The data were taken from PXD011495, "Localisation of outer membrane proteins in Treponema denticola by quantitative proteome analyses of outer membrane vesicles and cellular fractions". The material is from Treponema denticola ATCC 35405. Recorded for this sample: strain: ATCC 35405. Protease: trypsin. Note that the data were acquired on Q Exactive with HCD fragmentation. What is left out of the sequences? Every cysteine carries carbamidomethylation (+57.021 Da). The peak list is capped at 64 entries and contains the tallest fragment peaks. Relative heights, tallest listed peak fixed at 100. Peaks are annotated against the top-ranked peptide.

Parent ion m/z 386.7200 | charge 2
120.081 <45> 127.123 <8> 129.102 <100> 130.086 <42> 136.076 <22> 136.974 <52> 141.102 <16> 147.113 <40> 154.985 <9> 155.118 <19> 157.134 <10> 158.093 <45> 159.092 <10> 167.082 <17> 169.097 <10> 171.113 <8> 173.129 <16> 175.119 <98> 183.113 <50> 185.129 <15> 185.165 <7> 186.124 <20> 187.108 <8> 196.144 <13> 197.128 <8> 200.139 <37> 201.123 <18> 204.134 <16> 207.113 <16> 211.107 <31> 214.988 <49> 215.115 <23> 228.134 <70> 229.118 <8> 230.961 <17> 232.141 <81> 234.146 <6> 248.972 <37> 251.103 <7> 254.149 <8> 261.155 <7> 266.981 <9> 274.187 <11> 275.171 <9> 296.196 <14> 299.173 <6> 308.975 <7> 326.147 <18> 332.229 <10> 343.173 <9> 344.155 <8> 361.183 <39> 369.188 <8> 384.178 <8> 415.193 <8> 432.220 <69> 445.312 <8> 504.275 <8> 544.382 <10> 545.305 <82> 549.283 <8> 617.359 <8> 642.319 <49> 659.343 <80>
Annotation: [(175.119, "y1 +R"), (232.141, "y2 +G"), (361.183, "y3 +E"), (432.220, "y4 +A"), (545.305, "y5 +L"), (659.343, "y6 +N"), (228.134, "b2 +IN"), (158.093, "y1-NH3"), (215.115, "y2-NH3"), (343.173, "y3-H2O"), (344.155, "y3-NH3"), (415.193, "y4-NH3"), (642.319, "y6-NH3"), (211.107, "b2-NH3"), (200.139, "a2"), (157.134, "LA-CO internal"), (185.129, "LA internal"), (299.173, "NLA internal")]
Suggested sequence: INLAEGR
ID confidence: 0.99
PTMs: none; Elemental formula: C32H57N11O11; Theoretical neutral mass: 771.4239 Da; Precursor neutral mass: 771.425 Da; Order not fixed by the main ion series: none